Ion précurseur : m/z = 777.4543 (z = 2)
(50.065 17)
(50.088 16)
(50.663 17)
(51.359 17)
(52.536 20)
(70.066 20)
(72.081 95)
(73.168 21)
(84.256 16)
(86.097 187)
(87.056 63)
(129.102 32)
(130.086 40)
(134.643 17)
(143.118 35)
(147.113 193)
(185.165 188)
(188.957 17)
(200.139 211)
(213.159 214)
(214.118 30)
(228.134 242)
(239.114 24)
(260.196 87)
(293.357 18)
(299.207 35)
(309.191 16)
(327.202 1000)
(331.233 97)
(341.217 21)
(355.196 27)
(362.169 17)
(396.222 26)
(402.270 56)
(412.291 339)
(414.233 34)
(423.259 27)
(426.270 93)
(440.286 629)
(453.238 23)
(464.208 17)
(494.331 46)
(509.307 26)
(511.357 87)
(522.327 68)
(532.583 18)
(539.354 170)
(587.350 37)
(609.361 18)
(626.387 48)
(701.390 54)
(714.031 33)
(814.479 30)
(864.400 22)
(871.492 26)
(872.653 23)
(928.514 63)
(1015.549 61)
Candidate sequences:
#1 LVNIVSGGLNNAAAIK, secure, 99%
PTMs: none
Formula: C68H120N20O21
Calculated monoisotopic mass: 1552.8937 Da
Bond coverage: 13 of 15
From protein: serine--tRNA ligase (CNAG_01435, J9VKD0)
Protein's organism: Cryptococcus neoformans
Observed mass: 1552.894 Da
Fragment matches:
- 327.202: b3
- 440.286: b4
- 412.291: a4
- 228.134: int. NI
- 213.159: b2
- 200.139: int. NI-CO
- 147.113: y1
- 185.165: a2
- 86.097: immonium L/I
- 539.354: b5
- 331.233: y3
- 72.081: immonium V
- 426.270: int. VNIV
- 511.357: a5
- 260.196: y2
- 522.327: b5-NH3
- 87.056: immonium N
- 928.514: y10
- 1015.549: y11
- 402.270: y4
- 701.390: y7
- 626.387: b6
- 130.086: y1-NH3
- 587.350: y6
- 299.207: a3
- 414.233: int. NIVS
- 129.102: y1-H2O
- 214.118: int. VN
- 814.479: y8
- 423.259: b4-NH3
- 871.492: y9
- 609.361: b6-NH3
- 309.191: b3-H2O

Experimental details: Sample from Cryptococcus neoformans VNI. Experimental condition: strain: clinical isolate 2807 (VNI); material: cytoplasmic protein extract of yeast cells; medium: minimal medium. The proteins were cleaved with trypsin. The data come from Q Exactive HF.